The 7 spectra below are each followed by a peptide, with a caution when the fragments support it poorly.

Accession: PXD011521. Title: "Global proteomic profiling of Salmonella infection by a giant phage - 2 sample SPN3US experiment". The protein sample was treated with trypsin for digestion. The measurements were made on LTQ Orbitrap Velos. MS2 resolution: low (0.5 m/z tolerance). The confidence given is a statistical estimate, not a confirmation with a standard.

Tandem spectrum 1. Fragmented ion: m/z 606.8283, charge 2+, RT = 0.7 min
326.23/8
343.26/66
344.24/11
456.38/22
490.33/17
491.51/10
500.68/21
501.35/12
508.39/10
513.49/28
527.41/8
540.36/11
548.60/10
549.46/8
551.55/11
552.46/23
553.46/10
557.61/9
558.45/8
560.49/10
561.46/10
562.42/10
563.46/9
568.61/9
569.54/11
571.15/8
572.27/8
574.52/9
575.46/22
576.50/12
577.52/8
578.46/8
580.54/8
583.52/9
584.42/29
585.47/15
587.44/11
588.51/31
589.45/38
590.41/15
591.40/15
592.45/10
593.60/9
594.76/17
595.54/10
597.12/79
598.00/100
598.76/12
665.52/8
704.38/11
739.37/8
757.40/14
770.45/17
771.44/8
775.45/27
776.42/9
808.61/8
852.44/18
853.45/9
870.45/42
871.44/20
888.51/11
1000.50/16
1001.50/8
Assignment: VLTQ[Deamidated]GEGAIPAR (confidence 0.80); else VITQ[Deamidated]GEGAIPAR (confidence 0.15)
Peak labels (best match): y3 +PAR (343.26) | y4 +I (456.38) | y5 +A (527.41) | y6 +G (584.42) | y8 +GE (770.45) | y10 +TQ[Deamidated] (1000.50) | b8 (757.40) | b9 +I (870.45) | y3-NH3 (326.23) | b8-H2O (739.37) | b9-H2O (852.44) | parent-H2O^2 (598.00) | y6 13C (585.47) | y8 13C (771.44) | b9 13C (871.44) | y10 13C (1001.50)

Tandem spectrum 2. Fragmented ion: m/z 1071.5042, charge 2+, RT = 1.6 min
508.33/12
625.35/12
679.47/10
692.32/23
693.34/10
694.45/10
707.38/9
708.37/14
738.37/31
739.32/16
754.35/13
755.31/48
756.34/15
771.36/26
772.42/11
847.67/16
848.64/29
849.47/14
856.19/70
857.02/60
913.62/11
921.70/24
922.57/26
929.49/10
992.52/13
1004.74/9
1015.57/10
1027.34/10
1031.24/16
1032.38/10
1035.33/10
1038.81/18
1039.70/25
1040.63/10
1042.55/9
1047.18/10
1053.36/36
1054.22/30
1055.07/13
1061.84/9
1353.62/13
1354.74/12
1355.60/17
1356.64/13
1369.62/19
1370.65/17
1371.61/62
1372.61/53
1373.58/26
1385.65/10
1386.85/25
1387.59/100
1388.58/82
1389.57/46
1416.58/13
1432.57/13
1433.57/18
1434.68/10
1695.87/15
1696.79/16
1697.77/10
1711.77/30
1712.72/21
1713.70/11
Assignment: GEIMPNIPQM[Oxidation]SAFW[Oxidation]YAVR (confidence 0.40); else anything else (confidence 0.60)
Peak labels: y4 (508.33) | y8 (1015.57) | y11 +PQM[Oxidation] (1387.59) | y11^2 (694.45) | y14 +PNI (1711.77) | y14^2 (856.19) | b7 (755.31) | b13 (1432.57) | y5-H2O (692.32) | y11-H2O (1369.62) | b6-NH3 (625.35) | b7-NH3 (738.37) | y5-H2O 13C (693.34) | b7-NH3 13C (739.32) | b7 13C (756.34) | y11-H2O 13C (1370.65) | y11 13C (1388.58) | y14 13C (1712.72)

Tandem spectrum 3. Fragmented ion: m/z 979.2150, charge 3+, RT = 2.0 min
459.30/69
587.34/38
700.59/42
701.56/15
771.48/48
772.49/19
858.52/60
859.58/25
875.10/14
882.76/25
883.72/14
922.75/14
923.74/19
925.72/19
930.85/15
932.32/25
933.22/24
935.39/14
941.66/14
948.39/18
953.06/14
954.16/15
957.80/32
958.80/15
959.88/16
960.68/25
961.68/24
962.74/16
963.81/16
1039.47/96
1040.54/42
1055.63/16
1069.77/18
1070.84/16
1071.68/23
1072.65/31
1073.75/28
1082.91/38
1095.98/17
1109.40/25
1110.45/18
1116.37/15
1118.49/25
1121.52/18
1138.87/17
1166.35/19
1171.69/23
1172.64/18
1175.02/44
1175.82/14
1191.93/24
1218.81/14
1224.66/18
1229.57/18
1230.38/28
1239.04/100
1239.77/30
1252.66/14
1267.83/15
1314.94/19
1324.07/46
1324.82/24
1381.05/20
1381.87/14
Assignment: no confident match

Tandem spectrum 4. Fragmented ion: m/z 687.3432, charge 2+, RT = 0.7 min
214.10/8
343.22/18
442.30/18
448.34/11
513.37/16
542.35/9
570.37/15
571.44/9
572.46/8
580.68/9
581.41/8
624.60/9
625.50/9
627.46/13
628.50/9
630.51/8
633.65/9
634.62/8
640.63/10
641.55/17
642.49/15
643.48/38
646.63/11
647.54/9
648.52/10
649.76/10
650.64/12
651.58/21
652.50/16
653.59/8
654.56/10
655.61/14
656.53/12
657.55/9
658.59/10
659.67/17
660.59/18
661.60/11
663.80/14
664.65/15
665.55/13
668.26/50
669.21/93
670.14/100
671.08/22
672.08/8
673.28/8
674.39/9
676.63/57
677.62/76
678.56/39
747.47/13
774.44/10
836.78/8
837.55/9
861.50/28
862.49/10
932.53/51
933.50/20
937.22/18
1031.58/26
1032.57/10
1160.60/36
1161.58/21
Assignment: NVQ[Deamidated]VANADLTEAK (confidence 0.98)
Peak labels: y4 (448.34) | y6 +DL (676.63) | y7 +A (747.47) | y8 +N (861.50) | y9 +A (932.53) | y10 +V (1031.58) | y11 +Q[Deamidated] (1160.60) | y12^2 +V (630.51) | b2 +NV (214.10) | b3 +Q[Deamidated] (343.22) | b4 +V (442.30) | b5 +A (513.37) | b6 +N (627.46) | y8 13C (862.49) | y9 13C (933.50) | y10 13C (1032.57) | y11 13C (1161.58)

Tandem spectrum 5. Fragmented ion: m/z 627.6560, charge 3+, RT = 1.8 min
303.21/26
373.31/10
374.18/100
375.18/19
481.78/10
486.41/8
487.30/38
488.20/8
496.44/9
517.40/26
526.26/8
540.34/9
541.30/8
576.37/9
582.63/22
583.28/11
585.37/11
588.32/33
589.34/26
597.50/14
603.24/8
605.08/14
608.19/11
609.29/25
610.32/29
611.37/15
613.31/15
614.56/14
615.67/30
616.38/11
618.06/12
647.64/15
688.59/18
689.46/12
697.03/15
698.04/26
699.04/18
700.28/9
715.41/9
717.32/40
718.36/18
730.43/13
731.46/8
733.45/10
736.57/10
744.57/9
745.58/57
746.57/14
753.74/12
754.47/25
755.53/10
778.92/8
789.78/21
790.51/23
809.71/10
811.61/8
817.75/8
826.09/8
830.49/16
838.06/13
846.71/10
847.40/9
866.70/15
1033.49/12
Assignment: STAET[Formyl]IVYSALETLAQR (confidence 0.45); else STAETIVYS[Formyl]ALETLAQR (confidence 0.15); else S[Formyl]TAETIVYSALETLAQR (confidence 0.10); else ST[Formyl]AETIVYSALETLAQR (confidence 0.10); else anything else (confidence 0.20)
Peak labels (best match): y2 +QR (303.21) | y3 +A (374.18) | y4 +L (487.30) | y5 +T (588.32) | y6 +E (717.32) | y7 +L (830.49) | y10^2 +YSA (576.37) | y14^2 (811.61) | y15^2 +A (847.40) | b7 (730.43) | b10^2 +YSA (526.26) | b13^2 +LET (698.04) | b14^2 +L (754.47) | b6-H2O (613.31) | b10-H2O (1033.49) | b10-H2O^2 (517.40) | b14-H2O^2 (745.58) | a6 (603.24) | y3 13C (375.18) | y4 13C (488.20) | y6 13C (718.36) | b7 13C (731.46)

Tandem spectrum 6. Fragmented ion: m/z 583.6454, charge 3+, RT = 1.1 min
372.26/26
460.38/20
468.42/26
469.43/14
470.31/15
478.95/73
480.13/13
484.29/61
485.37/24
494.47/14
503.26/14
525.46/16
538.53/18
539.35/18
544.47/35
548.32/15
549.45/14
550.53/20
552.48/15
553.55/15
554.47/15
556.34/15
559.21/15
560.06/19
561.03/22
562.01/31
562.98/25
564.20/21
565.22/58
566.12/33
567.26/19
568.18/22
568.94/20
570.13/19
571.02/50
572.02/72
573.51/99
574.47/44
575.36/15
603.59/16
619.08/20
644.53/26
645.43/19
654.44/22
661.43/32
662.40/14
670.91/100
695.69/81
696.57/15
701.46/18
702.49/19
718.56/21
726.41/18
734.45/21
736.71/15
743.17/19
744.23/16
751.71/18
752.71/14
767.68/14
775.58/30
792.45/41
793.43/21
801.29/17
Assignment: no confident match

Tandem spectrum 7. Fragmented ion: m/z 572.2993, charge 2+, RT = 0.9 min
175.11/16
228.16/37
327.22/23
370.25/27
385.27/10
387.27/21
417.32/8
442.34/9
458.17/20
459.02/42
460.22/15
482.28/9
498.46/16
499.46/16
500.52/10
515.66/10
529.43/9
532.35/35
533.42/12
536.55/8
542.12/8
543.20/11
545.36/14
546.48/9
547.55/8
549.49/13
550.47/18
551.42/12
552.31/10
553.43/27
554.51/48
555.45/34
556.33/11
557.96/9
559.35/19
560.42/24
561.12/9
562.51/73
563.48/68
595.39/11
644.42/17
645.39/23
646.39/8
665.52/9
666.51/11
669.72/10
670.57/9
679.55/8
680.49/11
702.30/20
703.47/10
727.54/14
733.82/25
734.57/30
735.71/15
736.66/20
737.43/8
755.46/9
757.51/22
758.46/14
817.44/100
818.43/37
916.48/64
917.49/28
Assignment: LNVN[Deamidated]GIDIER (confidence 0.98)
Peak labels: y1 +R (175.11) | y3 +IE (417.32) | y4 +D (532.35) | y5 +I (645.39) | y6 +G (702.30) | y7 +N[Deamidated] (817.44) | y8 +V (916.48) | y8^2 (459.02) | b2 +LN (228.16) | b3 +V (327.22) | b4 +N[Deamidated] (442.34) | b5-NH3 (482.28) | y4 13C (533.42) | y5 13C (646.39) | y6 13C (703.47) | y7 13C (818.43) | y8 13C (917.49)